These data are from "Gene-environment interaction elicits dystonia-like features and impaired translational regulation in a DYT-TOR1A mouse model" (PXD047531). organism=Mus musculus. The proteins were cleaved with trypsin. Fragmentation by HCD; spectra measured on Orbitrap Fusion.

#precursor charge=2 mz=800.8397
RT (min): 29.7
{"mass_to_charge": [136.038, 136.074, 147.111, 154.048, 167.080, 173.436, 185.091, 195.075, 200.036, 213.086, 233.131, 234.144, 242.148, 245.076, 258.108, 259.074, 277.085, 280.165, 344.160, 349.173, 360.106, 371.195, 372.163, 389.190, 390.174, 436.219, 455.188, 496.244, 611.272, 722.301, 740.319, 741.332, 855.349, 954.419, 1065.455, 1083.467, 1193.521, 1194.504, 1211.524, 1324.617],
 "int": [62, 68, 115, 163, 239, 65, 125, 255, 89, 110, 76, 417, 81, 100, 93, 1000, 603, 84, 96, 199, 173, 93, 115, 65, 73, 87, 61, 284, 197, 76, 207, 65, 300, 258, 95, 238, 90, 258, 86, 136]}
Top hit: [Acetyl]-SM[Oxidation]IQEVDEDFDSK
Probability: 0.90
Other contenders: n/a
Molecular formula: C66H101N15O29S; Monoisotopic mass: 1599.6610 Da; Error: +2.4 ppm; Cleavages seen: 11 of 12; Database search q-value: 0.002; From protein: EF-hand domain-containing protein D2 (Efhd2, Q9D8Y0); Protein positions: 135-147; Observed mass: 1599.665 Da; Order not shown by the fragments: S1-M2
Annotation: 259.074 b2-H2O | 277.085 b2 | 234.144 y2 | 855.349 y7 | 496.244 y4 | 1194.504 y10-NH3 | 954.419 y8 | 1083.467 y9 | 740.319 y6 | 349.173 y3 | 611.272 y5 | 360.106 int. DED | 1324.617 y11 | 372.163 b3-H2O | 147.111 y1 | 1065.455 y9-H2O | 371.195 int. IQE | 1193.521 y10-H2O | 1211.524 y10 | 722.301 y6-H2O | 390.174 b3 | 389.190 int. M[Oxidation]IQ